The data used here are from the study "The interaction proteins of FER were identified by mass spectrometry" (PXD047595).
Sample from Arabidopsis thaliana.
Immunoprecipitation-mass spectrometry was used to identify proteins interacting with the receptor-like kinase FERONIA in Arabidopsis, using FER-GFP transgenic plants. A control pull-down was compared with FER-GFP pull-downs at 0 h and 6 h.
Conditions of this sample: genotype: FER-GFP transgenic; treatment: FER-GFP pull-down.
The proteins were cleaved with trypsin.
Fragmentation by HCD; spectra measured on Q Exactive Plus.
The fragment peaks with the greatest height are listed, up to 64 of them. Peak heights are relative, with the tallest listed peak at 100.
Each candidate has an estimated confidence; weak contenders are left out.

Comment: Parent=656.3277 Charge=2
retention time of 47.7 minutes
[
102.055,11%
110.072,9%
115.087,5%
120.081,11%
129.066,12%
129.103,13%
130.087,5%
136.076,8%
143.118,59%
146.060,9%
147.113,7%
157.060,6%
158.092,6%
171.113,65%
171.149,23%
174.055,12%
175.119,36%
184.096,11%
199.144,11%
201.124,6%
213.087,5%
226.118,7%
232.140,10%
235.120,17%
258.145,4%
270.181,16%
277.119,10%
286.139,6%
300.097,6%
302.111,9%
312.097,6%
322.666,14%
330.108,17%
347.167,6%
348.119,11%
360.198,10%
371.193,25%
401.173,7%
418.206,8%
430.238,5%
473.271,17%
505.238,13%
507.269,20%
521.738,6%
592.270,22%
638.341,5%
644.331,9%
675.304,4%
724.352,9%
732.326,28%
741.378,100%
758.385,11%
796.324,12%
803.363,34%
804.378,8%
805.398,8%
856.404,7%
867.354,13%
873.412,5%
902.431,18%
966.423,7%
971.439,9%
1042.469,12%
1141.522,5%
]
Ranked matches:
#1 AVVADDPHFQGR: very strong
Formula: C57H86N18O18
Precursor mass error: +3.1 ppm
Explained intensity: 53%
Bond coverage: 10 of 11
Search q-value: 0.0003
Precursor neutral mass: 1310.641 Da
Order not fixed by the main ion series: A1-V2
Fragment annotation: 175.119 = y1 +R; 232.140 = y2 +G; 360.198 = y3 +Q; 507.269 = y4 +F; 644.331 = y5 +H; 741.378 = y6 +P; 371.193 = y6(2+); 856.404 = y7 +D; 971.439 = y8 +D; 1042.469 = y9 +A; 521.738 = y9(2+); 171.113 = b2 +AV; 270.181 = b3 +V; 158.092 = y1-NH3; 724.352 = y6-NH3; 143.118 = a2; 171.149 = internal VV-CO; 199.144 = internal VV; 213.087 = internal DP; 235.120 = internal PH; 286.139 = internal VAD; 110.072 = Imm-H; 120.081 = Imm-F